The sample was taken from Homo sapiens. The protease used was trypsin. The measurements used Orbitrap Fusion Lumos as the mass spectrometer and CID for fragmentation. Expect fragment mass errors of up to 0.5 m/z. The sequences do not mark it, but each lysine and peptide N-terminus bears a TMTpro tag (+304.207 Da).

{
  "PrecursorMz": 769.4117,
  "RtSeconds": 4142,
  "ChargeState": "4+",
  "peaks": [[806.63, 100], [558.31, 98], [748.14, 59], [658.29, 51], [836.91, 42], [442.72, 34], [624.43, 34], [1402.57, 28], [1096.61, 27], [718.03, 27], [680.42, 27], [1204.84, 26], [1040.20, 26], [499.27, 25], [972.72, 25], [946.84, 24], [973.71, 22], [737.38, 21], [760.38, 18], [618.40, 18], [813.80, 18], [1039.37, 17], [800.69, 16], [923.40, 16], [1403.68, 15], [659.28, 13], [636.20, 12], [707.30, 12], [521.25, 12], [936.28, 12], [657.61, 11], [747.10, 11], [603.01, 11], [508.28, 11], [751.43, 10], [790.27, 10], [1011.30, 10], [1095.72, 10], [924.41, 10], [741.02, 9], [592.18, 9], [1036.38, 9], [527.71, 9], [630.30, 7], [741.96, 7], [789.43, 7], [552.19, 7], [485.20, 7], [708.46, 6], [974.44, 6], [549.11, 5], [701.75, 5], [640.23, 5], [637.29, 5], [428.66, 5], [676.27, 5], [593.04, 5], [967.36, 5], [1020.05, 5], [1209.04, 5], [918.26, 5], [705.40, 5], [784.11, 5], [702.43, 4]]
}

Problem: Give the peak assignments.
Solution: y5 at 549.11, y6 +S at 636.20, y7 +A at 707.30, y9 +SE at 923.40, y10 +L at 1036.38, y12(2+) +PA at 603.01, y14 +PT at 1402.57, y14(2+) at 701.75, y15(2+) +K at 918.26, y16(2+) +G at 946.84, y18(2+) +GE at 1039.37, y21(2+) +PEI at 1209.04, y21(3+) at 806.63, b2 +TD at 521.25, b3 +H at 658.29, b5(2+) +PE at 442.72, b6(2+) +I at 499.27, b7(2+) +G at 527.71, b8(2+) +E at 592.18, b10(2+) +GK at 836.91, b12(2+) +PT at 936.28, b12(3+) at 624.43, b14(2+) +PA at 1020.05, b17(3+) +LSE at 790.27, b3-H2O at 640.23, b4-H2O at 737.38, a3 at 630.30, y17(2+) or b14-H2O(2+) at 1011.30, y6 M+1 at 637.29, b3 M+1 at 659.28, y7 M+1 at 708.46, y9 M+1 at 924.41, y14 M+1 at 1403.68

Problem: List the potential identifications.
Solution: TDHPEIGEGKPTPALSEASSSSIR (99%)